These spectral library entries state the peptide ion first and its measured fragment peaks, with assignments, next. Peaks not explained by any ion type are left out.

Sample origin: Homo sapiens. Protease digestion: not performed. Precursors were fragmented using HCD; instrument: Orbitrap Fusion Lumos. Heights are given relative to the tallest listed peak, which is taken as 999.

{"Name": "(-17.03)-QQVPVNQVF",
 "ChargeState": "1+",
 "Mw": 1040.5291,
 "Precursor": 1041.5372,
 "productMz": [240.098, 296.197, 311.171, 339.167, 342.178, 436.220, 439.230, 507.294, 535.287, 538.299, 686.353, 703.375, 777.389],
 "abundance": [108, 75, 811, 277, 322, 124, 999, 111, 112, 436, 75, 154, 294],
 "assignment": ["b2", "int(VPV)", "a3", "b3", "int(VNQ)", "b4", "int(PVNQ)", "a5", "b5", "int(PVNQV)", "y6-NH3", "y6", "b7"]}
How sure: confident

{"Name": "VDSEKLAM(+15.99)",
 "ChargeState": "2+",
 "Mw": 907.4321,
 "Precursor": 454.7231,
 "productMz": [166.053, 173.092, 187.108, 215.103, 237.090, 313.223, 345.177, 350.174, 458.261, 460.204, 478.270, 589.301, 607.312, 630.348, 654.346, 672.357, 676.333, 694.344, 743.393, 745.373, 791.361, 809.371],
 "abundance": [230, 48, 535, 502, 126, 43, 90, 95, 264, 100, 245, 37, 122, 113, 40, 40, 49, 976, 39, 137, 277, 999],
 "assignment": ["y1", "y2-CH4SO", "a2", "b2", "y2", "int(KLA)", "int(SEK)", "y3", "int(SEKL)", "int(DSEK)", "y4", "y5-H2O", "y5", "y6-CH4SO", "b6-H2O", "b6", "y6-H2O", "y6", "b7", "y7-CH4SO", "y7-H2O", "y7"]}
How sure: confident

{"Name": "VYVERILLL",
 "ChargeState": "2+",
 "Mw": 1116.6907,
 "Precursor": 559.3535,
 "productMz": [132.102, 136.076, 201.124, 211.108, 227.176, 229.118, 235.144, 245.186, 263.139, 380.723, 647.351, 756.496, 760.438, 855.567, 873.518, 986.600, 1018.628],
 "abundance": [206, 335, 219, 80, 98, 135, 532, 205, 212, 60, 67, 178, 150, 999, 334, 219, 269],
 "assignment": ["y1", "imm(Y)", "int(VE-CO)", "int(VE-H2O)", "y2-H2O", "int(VE)", "a2", "y2", "b2", "b6++", "b5", "y6", "b6", "y7", "b7", "b8", "y8"]}
How sure: confident

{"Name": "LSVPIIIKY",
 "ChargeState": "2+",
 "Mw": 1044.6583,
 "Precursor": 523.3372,
 "productMz": [173.128, 183.113, 201.123, 282.181, 310.176, 324.228, 340.259, 373.744, 423.261, 437.313, 536.344, 565.409, 649.431, 746.481, 845.551, 932.586],
 "abundance": [143, 161, 386, 331, 274, 558, 310, 576, 116, 319, 133, 151, 92, 999, 140, 153],
 "assignment": ["a2", "b2-H2O", "b2", "b3-H2O", "y2", "int(PII)", "int(III)", "y6++", "y3", "int(PIII)", "y4", "int(PIIIK)", "y5", "y6", "y7", "y8"]}
How sure: confident